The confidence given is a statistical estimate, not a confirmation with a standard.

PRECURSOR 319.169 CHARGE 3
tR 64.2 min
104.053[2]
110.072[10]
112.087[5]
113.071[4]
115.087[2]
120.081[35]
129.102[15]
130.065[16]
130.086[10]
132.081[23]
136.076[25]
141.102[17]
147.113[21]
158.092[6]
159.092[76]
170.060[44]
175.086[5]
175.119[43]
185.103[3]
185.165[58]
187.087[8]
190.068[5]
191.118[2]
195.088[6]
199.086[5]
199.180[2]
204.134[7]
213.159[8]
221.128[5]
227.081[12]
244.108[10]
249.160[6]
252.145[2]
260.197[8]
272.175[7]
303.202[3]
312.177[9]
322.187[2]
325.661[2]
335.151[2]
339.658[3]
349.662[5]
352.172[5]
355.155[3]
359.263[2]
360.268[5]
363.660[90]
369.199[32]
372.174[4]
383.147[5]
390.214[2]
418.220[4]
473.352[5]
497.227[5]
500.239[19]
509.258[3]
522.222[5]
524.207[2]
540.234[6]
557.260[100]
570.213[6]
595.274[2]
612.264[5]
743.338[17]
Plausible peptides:
1. VIWGMGHR 99%
Chemical formula: C43H66N14O9S | Monoisotopic mass: 954.4858 Da | Bond coverage: 6 of 7 | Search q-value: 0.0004
Ion assignments:
m/z 104.053: imm M
m/z 110.072: imm H
m/z 112.087: imm R-NH3
m/z 158.092: y1-NH3
m/z 159.092: imm W
m/z 175.119: y1
m/z 185.103: y3(2+)
m/z 185.165: a2
m/z 195.088: internal GH
m/z 213.159: b2
m/z 244.108: internal WG
m/z 312.177: y2
m/z 352.172: y3-NH3
m/z 363.660: y6-NH3(2+)
m/z 369.199: y3
m/z 372.174: y6(2+)
m/z 383.147: internal GMGH
m/z 500.239: y4
m/z 540.234: y5-NH3
m/z 557.260: y5
m/z 743.338: y6

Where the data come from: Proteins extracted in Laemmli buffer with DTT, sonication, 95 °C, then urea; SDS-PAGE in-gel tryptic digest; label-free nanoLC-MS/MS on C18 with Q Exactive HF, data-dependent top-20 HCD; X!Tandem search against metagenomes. Conditions of this sample: organism: microbial mat metagenome (Epsilon- and Gammaproteobacteria); material: filamentous microbial biofilm; setting: shallow-water marine gas vent, about 3 m depth; extract: total protein, Laemmli buffer and urea, in-gel trypsin digest; method: label-free nanoLC-MS/MS, C18, Q Exactive HF, data-dependent acquisition. The protease here was trypsin.